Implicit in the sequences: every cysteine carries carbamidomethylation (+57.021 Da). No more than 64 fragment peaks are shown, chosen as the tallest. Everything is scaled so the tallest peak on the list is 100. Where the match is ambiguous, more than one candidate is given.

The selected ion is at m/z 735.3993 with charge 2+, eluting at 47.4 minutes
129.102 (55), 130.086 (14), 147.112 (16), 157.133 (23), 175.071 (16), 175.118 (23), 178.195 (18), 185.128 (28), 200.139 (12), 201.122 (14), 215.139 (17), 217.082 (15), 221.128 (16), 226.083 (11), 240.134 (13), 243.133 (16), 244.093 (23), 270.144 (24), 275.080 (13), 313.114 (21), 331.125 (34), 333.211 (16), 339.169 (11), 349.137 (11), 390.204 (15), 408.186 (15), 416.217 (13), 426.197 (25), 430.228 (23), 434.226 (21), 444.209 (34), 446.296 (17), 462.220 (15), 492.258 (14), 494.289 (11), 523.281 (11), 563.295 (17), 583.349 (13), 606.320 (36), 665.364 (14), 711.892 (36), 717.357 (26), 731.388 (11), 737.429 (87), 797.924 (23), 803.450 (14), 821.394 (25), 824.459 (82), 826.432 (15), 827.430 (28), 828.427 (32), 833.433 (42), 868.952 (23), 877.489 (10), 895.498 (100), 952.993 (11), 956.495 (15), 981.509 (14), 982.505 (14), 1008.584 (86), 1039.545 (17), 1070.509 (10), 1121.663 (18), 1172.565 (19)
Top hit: SSSSLLASPGHISVK
ID confidence: 0.99
Other candidates: none
PTMs: none | Theoretical neutral mass: 1468.7886 Da | Matched intensity: 45% | Taxon: Homo sapiens | Observed mass: 1468.784 Da | Order not shown by the fragments: P9-G10, S13-V14
Annotated peaks: [(129.102, "y1-H2O"), (130.086, "y1-NH3"), (147.112, "y1"), (175.071, "b2"), (244.093, "b3-H2O"), (331.125, "b4-H2O"), (333.211, "y3"), (349.137, "b4"), (434.226, "a5"), (444.209, "b5-H2O"), (446.296, "y4"), (462.220, "b5"), (492.258, "int. PGHIS"), (583.349, "y5"), (737.429, "y7"), (824.459, "y8"), (877.489, "y9-H2O"), (895.498, "y9"), (1008.584, "y10"), (1121.663, "y11")]

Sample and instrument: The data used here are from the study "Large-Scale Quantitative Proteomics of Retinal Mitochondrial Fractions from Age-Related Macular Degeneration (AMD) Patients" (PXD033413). The material is from Homo sapiens. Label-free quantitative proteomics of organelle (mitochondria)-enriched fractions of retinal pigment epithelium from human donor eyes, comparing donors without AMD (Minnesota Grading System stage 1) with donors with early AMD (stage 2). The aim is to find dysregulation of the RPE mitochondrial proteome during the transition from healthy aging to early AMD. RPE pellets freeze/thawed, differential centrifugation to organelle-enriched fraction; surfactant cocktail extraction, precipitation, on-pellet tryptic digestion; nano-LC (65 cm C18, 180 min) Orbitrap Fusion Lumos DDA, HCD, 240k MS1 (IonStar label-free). The peptides come from proteins digested with trypsin. Tandem mass spectra were obtained on Orbitrap Fusion Lumos.